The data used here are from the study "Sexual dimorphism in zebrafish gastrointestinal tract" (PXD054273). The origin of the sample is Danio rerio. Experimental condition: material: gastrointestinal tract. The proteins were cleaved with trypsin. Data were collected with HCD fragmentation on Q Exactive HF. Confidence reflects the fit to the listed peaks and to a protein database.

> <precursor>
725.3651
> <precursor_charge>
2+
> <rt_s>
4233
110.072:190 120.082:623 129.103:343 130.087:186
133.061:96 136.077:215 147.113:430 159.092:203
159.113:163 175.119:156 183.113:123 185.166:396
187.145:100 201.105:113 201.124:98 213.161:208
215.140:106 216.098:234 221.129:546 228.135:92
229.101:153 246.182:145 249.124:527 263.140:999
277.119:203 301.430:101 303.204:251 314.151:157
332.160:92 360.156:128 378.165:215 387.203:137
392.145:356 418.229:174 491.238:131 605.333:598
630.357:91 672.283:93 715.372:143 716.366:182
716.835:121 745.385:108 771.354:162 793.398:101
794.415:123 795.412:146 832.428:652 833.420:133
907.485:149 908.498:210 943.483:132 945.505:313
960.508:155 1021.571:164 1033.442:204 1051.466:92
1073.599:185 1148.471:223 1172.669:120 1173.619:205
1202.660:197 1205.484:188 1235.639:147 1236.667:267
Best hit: FEDLLSDDINIR (confidence 99%)
Calculated monoisotopic mass: 1448.7147 Da
Explained intensity: 20%
Source protein: Cartilage acidic protein 1a isoform X1 (crtac1a, A0A8M9Q5Y3)
Organism: Danio rerio
Measured neutral mass: 1448.716 Da
Order taken from the database: F1-E2, L5-S6, D8-I11
Labelled peaks:
y1+ +R: 175.119
y5+: 630.357
y6+ +D: 745.385
y8+ +LS: 945.505
y10+ +DL: 1173.619
b2+ +FE: 277.119
b3+ +D: 392.145
a2+: 249.124
p-H2O++: 716.366
Imm-F: 120.082